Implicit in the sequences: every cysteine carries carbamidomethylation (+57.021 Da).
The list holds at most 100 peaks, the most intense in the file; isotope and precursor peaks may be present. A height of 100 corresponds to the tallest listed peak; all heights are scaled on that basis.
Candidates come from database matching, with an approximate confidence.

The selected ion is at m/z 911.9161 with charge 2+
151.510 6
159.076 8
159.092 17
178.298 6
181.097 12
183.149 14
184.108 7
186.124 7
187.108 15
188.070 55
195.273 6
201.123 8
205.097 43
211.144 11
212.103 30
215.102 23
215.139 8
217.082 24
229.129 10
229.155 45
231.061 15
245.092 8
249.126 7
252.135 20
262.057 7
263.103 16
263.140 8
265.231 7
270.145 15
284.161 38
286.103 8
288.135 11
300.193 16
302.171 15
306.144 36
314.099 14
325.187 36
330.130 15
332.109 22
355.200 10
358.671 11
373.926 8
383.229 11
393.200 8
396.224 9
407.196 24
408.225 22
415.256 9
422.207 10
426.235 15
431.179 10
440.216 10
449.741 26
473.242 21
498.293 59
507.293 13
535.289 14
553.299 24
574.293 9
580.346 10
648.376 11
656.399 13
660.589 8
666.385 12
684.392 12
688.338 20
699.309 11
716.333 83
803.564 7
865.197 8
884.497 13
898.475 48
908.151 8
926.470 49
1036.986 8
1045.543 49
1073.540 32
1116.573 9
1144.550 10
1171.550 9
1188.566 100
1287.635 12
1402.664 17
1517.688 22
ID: TGASRENPLFDVDDTW (very high)
Formula: C79H115N21O29
Calculated monoisotopic mass: 1821.8170 Da
Precursor error: +0.4 ppm
Explained intensity: 46%
Measured neutral mass: 1821.818 Da
Specificity: one end was not made by the enzyme
Order taken from the database: T1-G2, A3-R5, E6-N7
Ions assigned: 1188.566 = b11, 716.333 = b7, 926.470 = b9, 1045.543 = a10, 898.475 = a9, 205.097 = y1, 325.187 = int(NPL), 306.144 = y2, 1073.540 = b10, 212.103 = b3-H2O, 407.196 = b8 2+, 332.109 = int(DDT), 1517.688 = b14, 473.242 = b5, 688.338 = a7, 1402.664 = b13, 159.092 = imm(W), 330.130 = int(DVD), 314.099 = int(DDT-H2O), 1287.635 = b12, 288.135 = y2-H2O, 699.309 = b7-NH3, 431.179 = int(VDDT), 159.076 = b2

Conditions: Sample: Caenorhabditis elegans. Experimental condition: strain: syp-4::ha(ie29); gfp::cosa-1(meIs8); genotype: HA-tagged SYP-4, GFP-tagged COSA-1; material: meiotic nuclei from germline; time: young adult (48 hours after L1); medium: peptone-enriched nematode growth medium with E. coli OP50; treatment: bait: anti-HA antibody (SYP-4::HA); extract: anti-HA immunoprecipitation, in-gel digestion. The digest was prepared with chymotrypsin.